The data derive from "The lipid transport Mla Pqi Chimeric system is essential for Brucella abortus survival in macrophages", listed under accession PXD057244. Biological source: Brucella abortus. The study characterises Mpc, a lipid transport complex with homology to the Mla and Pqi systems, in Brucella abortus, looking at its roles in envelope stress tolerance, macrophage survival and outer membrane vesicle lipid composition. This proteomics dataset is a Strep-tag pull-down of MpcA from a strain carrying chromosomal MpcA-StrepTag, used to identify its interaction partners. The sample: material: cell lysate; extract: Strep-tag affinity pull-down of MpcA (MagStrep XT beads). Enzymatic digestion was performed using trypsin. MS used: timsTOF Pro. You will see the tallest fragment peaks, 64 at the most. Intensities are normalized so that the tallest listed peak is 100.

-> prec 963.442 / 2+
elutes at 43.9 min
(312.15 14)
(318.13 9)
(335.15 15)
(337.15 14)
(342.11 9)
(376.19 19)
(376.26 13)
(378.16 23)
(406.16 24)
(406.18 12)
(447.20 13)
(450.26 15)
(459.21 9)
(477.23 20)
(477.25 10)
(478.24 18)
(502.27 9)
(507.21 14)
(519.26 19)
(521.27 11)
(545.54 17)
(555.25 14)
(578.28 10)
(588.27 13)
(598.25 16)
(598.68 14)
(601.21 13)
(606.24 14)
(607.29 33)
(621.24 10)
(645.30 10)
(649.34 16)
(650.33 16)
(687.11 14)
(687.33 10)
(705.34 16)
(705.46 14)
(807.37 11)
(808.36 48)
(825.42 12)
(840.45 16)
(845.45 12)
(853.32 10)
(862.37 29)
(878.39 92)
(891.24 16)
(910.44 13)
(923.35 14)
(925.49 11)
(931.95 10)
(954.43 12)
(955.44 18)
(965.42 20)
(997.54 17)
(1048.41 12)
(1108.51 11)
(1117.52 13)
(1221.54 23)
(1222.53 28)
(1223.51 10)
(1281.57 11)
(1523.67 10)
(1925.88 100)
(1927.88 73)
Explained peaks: 335.15 [y2 +C[Carbamidomethyl]R], 406.18 [y3 +A], 519.26 [y4 +I], 807.37 [y6 +C[Carbamidomethyl]Q], 878.39 [y7 +A], 1221.54 [y10 +DDL], 477.23 [b4], 705.34 [b6 +EV], 318.13 [y2-NH3], 312.15 [b3-H2O], 588.27 [b5-H2O], 687.33 [b6-H2O], 954.43 [parent-H2O++], 378.16 [int TEF]
Interpretation: VTEFEVDDLAC[Carbamidomethyl]QIAC[Carbamidomethyl]R
Conf.: 90%
Other possibilities: none in contention
Modified residues: carbamidomethylation on C11 and carbamidomethylation on C15
Molecular formula: C80H128N22O29S2
Intensity explained: 24%
Bond coverage: 7 of 15
Source protein: 3-oxoacyl-[acyl-carrier-protein] synthase 2 (fabF, Q57EQ6)
Residues: 36-51
Organism: Brucella abortus
Order not shown by the fragments: V1-F4, E5-V6, D7-L9, C11-Q12, C15-R16